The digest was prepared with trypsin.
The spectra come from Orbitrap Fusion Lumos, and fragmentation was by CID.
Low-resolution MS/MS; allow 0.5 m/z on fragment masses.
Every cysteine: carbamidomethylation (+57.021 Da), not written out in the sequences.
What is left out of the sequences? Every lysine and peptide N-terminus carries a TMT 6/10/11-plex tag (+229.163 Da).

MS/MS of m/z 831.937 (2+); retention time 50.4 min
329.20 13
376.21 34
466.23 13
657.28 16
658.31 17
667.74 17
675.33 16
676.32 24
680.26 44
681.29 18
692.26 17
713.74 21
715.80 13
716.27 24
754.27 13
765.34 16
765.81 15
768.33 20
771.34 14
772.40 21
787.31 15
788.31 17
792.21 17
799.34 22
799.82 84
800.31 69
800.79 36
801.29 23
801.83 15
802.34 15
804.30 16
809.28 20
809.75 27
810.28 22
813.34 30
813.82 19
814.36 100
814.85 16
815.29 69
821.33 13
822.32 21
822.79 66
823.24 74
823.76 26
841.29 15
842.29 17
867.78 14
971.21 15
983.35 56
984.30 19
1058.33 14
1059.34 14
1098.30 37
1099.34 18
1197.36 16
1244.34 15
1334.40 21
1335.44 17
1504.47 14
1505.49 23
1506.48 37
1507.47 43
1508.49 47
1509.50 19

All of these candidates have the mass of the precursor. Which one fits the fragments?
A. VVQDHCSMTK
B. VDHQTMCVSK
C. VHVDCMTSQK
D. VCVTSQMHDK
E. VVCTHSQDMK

The answer is C.

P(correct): 0.99
Fragment ions: b(1) 329.20, y(1) 376.21, b(2) 466.23, y(9)++ 667.74, y(4)-NH3 675.33, b(4) 680.26, b(4) isotope 681.29, y(4) 692.26, b(5)-H2O 822.32, p-H2O++ 822.79, b(6) 971.21, y(6) 983.35, y(6) isotope 984.30, y(7) 1098.30, y(7) isotope 1099.34, y(8) 1197.36, y(9) 1334.40, y(9) isotope 1335.44